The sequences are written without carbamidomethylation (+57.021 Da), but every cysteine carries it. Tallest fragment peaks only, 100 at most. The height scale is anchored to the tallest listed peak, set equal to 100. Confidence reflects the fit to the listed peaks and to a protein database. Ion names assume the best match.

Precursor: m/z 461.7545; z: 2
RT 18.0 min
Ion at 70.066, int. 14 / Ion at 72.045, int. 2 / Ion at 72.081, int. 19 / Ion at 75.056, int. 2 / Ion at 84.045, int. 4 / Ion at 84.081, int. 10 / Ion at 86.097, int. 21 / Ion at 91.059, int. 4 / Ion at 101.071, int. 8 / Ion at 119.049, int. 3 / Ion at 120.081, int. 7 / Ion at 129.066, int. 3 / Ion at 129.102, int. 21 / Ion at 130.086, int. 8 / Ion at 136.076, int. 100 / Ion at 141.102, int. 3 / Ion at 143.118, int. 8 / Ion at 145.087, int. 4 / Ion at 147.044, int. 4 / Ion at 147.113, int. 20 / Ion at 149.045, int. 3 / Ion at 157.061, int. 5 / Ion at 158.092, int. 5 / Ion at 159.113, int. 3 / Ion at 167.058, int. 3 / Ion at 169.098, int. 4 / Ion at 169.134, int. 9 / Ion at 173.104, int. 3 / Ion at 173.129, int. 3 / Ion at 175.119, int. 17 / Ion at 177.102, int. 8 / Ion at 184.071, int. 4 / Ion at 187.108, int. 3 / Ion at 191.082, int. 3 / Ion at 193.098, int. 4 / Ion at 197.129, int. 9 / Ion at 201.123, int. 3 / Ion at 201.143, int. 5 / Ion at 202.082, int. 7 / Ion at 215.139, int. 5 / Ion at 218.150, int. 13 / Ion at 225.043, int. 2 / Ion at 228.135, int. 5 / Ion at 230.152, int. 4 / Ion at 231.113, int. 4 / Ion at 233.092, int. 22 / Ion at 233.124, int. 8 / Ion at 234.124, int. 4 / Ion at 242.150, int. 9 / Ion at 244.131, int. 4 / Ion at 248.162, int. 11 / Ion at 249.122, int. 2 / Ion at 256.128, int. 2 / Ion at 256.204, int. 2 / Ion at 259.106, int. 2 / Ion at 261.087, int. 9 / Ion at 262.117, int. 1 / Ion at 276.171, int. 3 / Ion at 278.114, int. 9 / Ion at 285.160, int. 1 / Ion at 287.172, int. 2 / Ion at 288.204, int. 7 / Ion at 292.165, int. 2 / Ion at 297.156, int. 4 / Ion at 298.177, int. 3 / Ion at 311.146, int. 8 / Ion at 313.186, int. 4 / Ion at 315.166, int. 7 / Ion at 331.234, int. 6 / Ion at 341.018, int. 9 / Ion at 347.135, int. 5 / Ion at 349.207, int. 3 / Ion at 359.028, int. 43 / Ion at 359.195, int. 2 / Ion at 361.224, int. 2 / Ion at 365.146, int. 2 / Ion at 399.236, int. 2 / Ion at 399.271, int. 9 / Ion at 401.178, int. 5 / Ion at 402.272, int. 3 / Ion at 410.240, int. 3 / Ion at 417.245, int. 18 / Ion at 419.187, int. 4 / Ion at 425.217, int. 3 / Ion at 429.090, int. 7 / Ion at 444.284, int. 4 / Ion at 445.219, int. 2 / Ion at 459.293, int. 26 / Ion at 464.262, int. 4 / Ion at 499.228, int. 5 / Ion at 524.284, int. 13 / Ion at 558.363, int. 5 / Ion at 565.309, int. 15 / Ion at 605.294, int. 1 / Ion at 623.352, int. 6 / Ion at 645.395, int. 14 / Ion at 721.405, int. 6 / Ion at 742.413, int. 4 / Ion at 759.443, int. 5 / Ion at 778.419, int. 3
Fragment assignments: Imm-V = 72.081, Imm-K-NH3 = 84.081, Imm-L/I = 86.097, y1-H2O = 129.102, y1-NH3 = 130.086, Imm-Y = 136.076, y1 = 147.113, y2-NH3 = 201.123, y2 = 218.150, internal VGA = 228.135, y5 2+ = 230.152, internal GAL = 242.150, internal SVG = 244.131, b2-NH3 = 261.087, b2 = 278.114, internal GALA = 313.186, internal SVGA = 315.166, y3 = 331.234, b3-H2O = 347.135, b3 = 365.146, y4 = 402.272, y5 = 459.293, y6 = 558.363, y7 = 645.395, y8-NH3 = 742.413, y8 = 759.443
Candidate: YNSVGALAK, probability 0.99
PTMs: none
Explained intensity: 44%
Backbone bonds with an ion: 8 of 8
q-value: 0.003
Order taken from the database: none

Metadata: Sample species: Mus musculus. Conditions of this sample: strain: C57BL/6; material: knee joint cartilage; health: osteoarthritis (anterior cruciate ligament transection). Proteins were subjected to digestion with trypsin. Acquisition was done on Q Exactive HF.